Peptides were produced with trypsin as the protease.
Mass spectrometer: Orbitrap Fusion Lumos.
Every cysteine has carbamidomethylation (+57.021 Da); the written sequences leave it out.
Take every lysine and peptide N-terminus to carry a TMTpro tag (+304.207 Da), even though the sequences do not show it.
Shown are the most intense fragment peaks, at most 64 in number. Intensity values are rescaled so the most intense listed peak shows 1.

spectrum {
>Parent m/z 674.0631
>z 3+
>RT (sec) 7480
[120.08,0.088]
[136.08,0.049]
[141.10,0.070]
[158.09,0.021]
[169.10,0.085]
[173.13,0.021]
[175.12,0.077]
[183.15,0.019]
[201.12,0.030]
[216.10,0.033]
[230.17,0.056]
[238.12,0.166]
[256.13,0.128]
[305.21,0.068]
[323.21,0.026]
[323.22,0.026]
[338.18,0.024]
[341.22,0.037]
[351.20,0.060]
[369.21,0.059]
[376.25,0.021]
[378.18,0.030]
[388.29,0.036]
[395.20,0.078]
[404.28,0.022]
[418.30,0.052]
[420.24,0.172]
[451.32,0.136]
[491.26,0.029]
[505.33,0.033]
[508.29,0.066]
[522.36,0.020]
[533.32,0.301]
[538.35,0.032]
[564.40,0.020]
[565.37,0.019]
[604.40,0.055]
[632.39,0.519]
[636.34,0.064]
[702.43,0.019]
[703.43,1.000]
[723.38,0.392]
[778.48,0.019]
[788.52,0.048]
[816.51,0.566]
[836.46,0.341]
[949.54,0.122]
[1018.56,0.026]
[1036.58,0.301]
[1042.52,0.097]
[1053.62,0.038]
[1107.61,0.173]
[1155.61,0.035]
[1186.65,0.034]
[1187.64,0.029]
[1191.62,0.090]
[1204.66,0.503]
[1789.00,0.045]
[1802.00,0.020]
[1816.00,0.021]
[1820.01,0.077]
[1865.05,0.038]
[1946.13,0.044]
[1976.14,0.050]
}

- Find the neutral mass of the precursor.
  It is 2019.167 Da, since (m/z − 1.00728) × 3 gives that value.

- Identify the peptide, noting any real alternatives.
  DLVALPASLISQIGYR - 0.99

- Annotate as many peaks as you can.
  Imm-Y (136.08) | internal PA-CO (141.10) | y1-NH3 (158.09) | internal PA (169.10) | internal SL-CO (173.13) | y1 (175.12) | internal SL (201.12) | internal SQ (216.10) | internal PAS-H2O (238.12) | internal PAS (256.13) | intact tag (305.21) | y2 (338.18) | internal LPAS (369.21) | y3-NH3 (378.18) | y3 (395.20) | b1 (420.24) | y4-NH3 (491.26) | a2 (505.33) | y4 (508.29) | b2 (533.32) | a3 (604.40) | b3 (632.39) | y5 (636.34) | b4 (703.43) | y6 (723.38) | a5 (788.52) | b5 (816.51) | y7 (836.46) | y8 (949.54) | y9-H2O (1018.56) | y9 (1036.58) | b8-H2O (1053.62) | y10 (1107.61) | y11-H2O (1186.65) | y11-NH3 (1187.64) | y11 (1204.66)

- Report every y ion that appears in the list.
  y1, y2, y3, y4, y5, y6, y7, y8, y9, y10 and y11.

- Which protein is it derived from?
  Nucleus accumbens-associated protein 2 (Nacc2, Q9DCM7), residues 314 to 329.